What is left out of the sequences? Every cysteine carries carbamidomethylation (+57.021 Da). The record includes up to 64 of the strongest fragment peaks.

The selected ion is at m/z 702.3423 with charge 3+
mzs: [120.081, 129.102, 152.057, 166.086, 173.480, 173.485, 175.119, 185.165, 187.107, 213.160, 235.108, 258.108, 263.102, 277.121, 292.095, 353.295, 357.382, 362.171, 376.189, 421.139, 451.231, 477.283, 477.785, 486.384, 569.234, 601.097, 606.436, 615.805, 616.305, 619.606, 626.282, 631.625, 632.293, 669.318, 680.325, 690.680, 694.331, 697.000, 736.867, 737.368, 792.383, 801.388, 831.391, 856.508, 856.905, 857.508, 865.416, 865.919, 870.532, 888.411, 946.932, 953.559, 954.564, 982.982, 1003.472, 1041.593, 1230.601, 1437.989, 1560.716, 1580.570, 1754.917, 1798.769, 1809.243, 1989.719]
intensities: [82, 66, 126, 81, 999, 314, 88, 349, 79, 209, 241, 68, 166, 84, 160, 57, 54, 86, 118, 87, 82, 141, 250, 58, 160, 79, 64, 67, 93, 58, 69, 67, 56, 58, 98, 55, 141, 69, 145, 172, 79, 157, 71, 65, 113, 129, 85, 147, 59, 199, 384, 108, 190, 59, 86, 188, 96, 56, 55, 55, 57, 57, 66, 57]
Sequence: VLM(diox)QELETQLGHGWFER (90%)
Chemical formula: C93H141N25O29S | Calculated monoisotopic mass: 2104.0048 Da | Matched intensity: 40% | Bond coverage: 12 of 16 | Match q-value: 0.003 | Measured neutral mass: 2104.005 Da | Stretches of unproven order: T8-L10, G13-W14, F15-E16
Peaks accounted for: y1 175.119; y3 451.231; y5 694.331; y6 831.391; y7 888.411; y10 1230.601; y10²⁺ 615.805; y11²⁺ 680.325; y12²⁺ 736.867; y13²⁺ 801.388; y14²⁺ 865.416; y15²⁺ 946.932; y15³⁺ 631.625; y16²⁺ 1003.472; y16³⁺ 669.318; b2 213.160; b3 376.189; y13-H2O²⁺ 792.383; y14-NH3²⁺ 856.905; a2 185.165; internal M(diox)QE 421.139; immonium F 120.081; y10²⁺ 13C 616.305; y12²⁺ 13C 737.368; y14²⁺ 13C 865.919

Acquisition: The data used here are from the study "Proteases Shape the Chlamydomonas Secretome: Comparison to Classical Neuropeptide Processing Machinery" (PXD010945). Sample: Chlamydomonas reinhardtii. Conditions of this sample: material: soluble secretome of mating gametes; extract: SDS-PAGE gel slice, tryptic digest. The digesting enzyme was trypsin. Instrument: Orbitrap Fusion; fragmentation: HCD.